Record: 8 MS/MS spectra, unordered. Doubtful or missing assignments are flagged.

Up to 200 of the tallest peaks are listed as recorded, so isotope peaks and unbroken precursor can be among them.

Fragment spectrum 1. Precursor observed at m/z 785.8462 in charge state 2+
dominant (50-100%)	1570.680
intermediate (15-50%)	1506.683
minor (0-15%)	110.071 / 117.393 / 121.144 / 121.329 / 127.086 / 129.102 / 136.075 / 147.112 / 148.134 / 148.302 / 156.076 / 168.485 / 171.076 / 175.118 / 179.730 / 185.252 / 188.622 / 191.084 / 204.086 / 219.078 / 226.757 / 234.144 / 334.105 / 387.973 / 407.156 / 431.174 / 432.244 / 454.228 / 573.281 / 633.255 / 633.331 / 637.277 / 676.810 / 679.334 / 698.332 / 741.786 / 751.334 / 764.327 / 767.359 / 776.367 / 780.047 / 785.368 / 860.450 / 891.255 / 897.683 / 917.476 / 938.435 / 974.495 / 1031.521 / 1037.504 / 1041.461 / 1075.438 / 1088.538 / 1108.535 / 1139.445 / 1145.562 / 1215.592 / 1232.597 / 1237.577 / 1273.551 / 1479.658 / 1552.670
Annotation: none
Best match: not identified

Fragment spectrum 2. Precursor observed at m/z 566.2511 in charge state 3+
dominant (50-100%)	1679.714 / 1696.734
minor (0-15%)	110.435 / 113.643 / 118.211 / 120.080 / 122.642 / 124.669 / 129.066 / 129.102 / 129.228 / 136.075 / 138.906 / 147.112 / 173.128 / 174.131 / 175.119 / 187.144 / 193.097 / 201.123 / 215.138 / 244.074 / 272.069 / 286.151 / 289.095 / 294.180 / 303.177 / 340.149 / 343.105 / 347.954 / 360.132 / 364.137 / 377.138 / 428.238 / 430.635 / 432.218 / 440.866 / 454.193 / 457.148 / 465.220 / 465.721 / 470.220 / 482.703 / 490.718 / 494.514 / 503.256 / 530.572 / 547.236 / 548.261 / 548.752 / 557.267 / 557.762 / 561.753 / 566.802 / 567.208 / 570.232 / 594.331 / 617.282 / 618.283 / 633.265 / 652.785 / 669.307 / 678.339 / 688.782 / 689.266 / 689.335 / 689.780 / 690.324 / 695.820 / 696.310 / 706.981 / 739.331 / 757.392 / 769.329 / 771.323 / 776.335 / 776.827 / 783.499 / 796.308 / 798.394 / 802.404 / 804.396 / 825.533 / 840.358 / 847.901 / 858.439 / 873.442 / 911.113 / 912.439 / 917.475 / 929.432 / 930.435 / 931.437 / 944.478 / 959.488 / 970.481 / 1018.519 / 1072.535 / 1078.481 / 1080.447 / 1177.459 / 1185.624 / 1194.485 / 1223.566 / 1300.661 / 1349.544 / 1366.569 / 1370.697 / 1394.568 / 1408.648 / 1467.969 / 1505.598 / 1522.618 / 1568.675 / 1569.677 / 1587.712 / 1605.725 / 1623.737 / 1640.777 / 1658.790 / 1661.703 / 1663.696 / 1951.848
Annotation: none
Best match: unknown

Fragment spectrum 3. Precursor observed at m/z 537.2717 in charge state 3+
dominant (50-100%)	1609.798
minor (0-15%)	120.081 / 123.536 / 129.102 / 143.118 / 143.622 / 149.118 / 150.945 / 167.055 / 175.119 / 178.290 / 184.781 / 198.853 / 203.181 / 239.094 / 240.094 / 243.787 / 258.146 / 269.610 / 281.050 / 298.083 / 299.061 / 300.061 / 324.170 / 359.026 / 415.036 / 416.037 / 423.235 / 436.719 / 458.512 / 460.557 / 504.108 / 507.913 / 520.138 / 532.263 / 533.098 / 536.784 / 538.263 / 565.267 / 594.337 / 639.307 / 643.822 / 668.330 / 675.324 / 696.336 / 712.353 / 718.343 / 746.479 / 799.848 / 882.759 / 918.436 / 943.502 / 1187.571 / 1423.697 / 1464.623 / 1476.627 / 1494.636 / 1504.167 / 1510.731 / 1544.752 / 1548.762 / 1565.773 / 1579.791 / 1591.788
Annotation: y1 175.119, y3 423.235, y11(2+) 643.822, y12 1423.697, y12(2+) 712.353, y13 1510.731, b3 324.170, b11 1187.571, b13(2+) 718.343, p 1609.798, imm F 120.081
Best match: VSHLLGINVTDFTR with a calcium ion in place of two protons (+37.947 Da) (unlocalised) 40%

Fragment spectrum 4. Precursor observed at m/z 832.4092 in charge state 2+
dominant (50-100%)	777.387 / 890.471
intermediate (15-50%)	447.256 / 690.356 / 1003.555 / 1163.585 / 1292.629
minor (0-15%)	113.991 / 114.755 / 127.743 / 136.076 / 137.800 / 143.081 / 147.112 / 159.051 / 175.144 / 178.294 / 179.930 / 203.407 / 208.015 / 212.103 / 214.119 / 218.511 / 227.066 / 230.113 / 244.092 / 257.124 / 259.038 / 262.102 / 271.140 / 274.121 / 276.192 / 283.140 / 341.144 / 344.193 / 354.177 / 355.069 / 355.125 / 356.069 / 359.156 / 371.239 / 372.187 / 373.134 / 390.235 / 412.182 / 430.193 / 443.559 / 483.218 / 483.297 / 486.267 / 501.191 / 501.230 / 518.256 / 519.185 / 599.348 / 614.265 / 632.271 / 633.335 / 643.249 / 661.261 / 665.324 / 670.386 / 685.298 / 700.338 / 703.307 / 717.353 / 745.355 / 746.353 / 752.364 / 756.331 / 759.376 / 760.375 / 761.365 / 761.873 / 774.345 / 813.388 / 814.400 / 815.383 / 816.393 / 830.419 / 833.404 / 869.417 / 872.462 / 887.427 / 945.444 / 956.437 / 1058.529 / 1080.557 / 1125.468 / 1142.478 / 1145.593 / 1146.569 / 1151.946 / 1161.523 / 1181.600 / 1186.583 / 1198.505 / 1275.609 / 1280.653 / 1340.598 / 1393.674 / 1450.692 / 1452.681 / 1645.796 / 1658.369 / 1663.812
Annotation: none
Best match: no peptide assigned

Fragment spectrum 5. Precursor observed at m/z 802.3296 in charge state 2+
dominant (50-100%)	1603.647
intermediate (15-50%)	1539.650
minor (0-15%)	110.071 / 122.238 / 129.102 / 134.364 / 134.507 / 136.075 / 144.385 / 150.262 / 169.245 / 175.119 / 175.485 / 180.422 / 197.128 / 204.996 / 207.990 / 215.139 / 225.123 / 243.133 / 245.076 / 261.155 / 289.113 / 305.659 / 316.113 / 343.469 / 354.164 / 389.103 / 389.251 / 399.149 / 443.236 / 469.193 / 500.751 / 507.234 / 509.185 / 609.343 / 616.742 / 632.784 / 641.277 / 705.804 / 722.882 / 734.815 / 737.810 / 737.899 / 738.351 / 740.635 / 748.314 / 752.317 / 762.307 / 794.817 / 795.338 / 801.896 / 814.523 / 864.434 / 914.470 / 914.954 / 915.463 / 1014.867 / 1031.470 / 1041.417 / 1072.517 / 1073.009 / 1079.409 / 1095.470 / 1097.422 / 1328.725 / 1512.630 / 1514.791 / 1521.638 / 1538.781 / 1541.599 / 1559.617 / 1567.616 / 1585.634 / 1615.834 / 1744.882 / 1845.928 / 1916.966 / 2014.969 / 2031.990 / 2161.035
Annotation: y1 175.119, y4 507.234, y10 1095.470, y13(2+) 737.810, b2 243.133, b4 509.185, b10 1097.422, y4-CH4SO 443.236, y10-CH4SO 1031.470, y13-CH4SO(2+) 705.804, b2-H2O 225.123, b10-H2O 1079.409, a2 215.139, p 1603.647
Best match: ELEDATETADAM[Oxidation]NR with a sodium ion in place of a proton (+21.982 Da); the site is not settled 40%

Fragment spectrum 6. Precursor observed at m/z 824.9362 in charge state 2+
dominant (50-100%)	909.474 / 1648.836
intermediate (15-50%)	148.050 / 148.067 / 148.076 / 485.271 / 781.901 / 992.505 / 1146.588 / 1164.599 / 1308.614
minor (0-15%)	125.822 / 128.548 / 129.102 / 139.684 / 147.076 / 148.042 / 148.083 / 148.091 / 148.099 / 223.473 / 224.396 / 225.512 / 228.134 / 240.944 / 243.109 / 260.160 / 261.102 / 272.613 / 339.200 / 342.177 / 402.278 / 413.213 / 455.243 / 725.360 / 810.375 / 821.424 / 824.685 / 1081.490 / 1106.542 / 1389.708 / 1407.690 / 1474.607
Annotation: y1 147.076, y2 260.160, y4 485.271, b2 228.134, b11 1164.599, b13 1389.708, b11-H2O 1146.588, int LPQ 339.200
Best match: VQQAELHTGSLPQIQ 80%

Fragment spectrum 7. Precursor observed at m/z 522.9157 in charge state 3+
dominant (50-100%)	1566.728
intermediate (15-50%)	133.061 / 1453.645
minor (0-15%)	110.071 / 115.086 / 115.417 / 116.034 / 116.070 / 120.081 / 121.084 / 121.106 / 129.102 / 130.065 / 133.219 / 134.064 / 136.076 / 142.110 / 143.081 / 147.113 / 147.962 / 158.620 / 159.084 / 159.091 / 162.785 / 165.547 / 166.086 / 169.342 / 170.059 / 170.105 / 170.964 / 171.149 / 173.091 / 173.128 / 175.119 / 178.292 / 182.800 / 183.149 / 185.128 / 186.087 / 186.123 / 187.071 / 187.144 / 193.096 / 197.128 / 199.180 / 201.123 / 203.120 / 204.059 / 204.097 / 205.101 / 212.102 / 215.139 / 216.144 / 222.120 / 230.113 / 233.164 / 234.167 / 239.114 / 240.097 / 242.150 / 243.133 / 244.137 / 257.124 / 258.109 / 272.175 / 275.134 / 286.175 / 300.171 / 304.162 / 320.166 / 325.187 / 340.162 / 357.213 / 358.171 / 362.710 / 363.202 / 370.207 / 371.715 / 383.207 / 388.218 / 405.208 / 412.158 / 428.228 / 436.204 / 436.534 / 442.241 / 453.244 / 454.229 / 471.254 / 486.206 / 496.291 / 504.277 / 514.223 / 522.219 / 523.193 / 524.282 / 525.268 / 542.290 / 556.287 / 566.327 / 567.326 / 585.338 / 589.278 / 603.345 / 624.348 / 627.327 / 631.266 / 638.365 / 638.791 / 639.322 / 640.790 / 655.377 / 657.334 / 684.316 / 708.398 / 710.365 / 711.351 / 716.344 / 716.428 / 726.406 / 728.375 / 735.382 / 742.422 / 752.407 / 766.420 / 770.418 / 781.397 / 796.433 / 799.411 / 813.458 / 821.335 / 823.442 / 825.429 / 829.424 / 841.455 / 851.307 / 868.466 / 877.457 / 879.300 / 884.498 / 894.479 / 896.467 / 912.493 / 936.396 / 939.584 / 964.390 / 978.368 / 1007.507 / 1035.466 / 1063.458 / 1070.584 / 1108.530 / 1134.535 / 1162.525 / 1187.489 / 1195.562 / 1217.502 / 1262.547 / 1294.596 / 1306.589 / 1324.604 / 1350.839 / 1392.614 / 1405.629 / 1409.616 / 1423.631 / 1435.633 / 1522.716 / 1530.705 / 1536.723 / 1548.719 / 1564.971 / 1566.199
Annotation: y1 175.119, y2 304.162, y3 405.208, y4 504.277, y5 603.345, y6 716.428, y10 1108.530, y11 1195.562, y12 1324.604, y13 1453.645, b2 243.133, b7 684.316, b8 851.307, b9 964.390, b10 1063.458, b11 1162.525, b13 1392.614, y5-H2O 585.338, y11-H2O(2+) 589.278, y12-H2O 1306.589, y13-H2O 1435.633, a2 215.139, a9 936.396, a10 1035.466, a11 1134.535, p 1566.728, a2+i 216.144, b2+i 244.137
Best match: IEESPGAELVVTER + a calcium ion in place of two protons (+37.947 Da) (site open) 90%
Source protein: Programmed cell death protein 1 (Pdcd1, Q02242)

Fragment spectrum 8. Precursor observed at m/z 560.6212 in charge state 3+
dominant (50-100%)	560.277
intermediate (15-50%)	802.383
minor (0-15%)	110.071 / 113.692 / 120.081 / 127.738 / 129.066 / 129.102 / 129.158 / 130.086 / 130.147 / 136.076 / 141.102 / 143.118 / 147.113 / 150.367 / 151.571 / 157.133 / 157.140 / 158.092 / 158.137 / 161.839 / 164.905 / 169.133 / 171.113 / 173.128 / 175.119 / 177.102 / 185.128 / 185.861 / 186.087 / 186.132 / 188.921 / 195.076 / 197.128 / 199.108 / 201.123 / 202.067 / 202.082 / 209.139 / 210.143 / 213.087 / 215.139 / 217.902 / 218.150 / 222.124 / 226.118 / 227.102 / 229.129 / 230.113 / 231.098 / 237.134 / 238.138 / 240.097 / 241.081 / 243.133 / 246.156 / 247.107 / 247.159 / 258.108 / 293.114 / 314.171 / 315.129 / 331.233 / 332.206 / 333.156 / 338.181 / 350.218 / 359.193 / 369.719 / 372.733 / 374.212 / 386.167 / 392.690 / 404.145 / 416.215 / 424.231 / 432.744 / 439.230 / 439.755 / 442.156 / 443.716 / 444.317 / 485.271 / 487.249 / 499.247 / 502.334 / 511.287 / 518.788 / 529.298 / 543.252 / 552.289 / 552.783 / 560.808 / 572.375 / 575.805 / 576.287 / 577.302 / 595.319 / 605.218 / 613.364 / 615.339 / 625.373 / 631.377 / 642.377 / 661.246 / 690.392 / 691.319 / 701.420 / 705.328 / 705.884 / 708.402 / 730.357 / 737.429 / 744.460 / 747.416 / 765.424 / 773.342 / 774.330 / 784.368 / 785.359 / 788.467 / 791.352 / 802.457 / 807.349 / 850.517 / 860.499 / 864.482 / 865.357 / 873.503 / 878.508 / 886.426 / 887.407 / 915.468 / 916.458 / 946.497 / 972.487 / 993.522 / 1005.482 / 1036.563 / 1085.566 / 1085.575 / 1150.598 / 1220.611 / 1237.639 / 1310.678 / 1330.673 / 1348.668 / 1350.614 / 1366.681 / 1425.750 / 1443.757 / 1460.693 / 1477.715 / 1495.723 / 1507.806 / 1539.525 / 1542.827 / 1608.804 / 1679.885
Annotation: y1 147.113, y4 502.334, y5 631.377, y6 744.460, y6(2+) 372.733, y7 873.503, y8 1036.563, y8(2+) 518.788, y9 1150.598, y9(2+) 575.805, y10 1237.639, y11 1366.681, y12 1495.723, y12(3+) 499.247, y13 1608.804, b2 185.128, b3 314.171, b7 807.349, y1-H2O 129.102, y1-NH3 130.086, y5-H2O 613.364, y10-NH3 1220.611, y11-H2O 1348.668, y12-H2O 1477.715, a2 157.133, int LEGK[Carbamidomethyl] 485.271, imm Y 136.076, a2+i 158.137, b2+i 186.132
Best match: ALEESNYELEGK[Carbamidomethyl]IK 70%

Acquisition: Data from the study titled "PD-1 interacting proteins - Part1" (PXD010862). The sample was taken from Mus musculus. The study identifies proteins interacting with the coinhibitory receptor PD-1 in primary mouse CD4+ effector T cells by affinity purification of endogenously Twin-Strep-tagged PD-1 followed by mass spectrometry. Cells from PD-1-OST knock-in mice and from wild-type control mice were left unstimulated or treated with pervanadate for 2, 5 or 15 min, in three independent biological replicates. The digest was prepared with trypsin. Recorded on Orbitrap Fusion Lumos. Peaks come from MaxQuant's processed lists, in which most multiply charged fragments are given as 1+.